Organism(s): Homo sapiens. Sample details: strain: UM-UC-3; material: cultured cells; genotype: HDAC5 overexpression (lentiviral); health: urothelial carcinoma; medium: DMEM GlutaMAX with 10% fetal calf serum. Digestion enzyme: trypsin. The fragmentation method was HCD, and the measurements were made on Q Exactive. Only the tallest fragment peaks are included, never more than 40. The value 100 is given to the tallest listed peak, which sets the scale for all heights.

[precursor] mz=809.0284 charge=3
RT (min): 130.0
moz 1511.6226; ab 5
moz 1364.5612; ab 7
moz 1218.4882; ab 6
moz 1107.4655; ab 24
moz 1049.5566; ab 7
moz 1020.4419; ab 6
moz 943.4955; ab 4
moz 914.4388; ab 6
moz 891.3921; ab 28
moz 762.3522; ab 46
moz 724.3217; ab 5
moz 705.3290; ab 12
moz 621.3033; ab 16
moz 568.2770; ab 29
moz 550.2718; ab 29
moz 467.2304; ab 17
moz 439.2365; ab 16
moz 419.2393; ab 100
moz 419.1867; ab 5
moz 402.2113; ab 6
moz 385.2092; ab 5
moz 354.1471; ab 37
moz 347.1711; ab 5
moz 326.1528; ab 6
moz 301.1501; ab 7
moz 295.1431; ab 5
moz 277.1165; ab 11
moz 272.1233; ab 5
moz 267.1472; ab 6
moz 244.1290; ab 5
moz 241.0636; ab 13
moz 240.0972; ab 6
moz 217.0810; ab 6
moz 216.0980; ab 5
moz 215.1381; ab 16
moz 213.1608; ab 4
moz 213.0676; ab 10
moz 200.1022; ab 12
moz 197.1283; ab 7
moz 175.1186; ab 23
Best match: C[Pyro-carbamidomethyl]PLLTAQFFEQSEEGGNDPFR (0.75)
Measured neutral mass: 2424.063 Da
Peak assignments:
175.1186: y1
419.2393: y3
705.3290: y6
762.3522: y7
891.3921: y8
1020.4419: y9
1107.4655: y10
1364.5612: y12
1511.6226: y13
241.0636: b2
354.1471: b3
467.2304: b4
568.2770: b5
914.4388: b8
402.2113: y3-NH3
1218.4882: y11-NH3
550.2718: b5-H2O
621.3033: b6-H2O
213.0676: a2
326.1528: a3
439.2365: a4
197.1283: internal LT-H2O
200.1022: internal AQ
215.1381: internal LT
216.0980: internal QS
217.0810: internal SE
267.1472: internal FF-CO
277.1165: internal FE
295.1431: internal FF
301.1501: internal TAQ
347.1711: internal AQF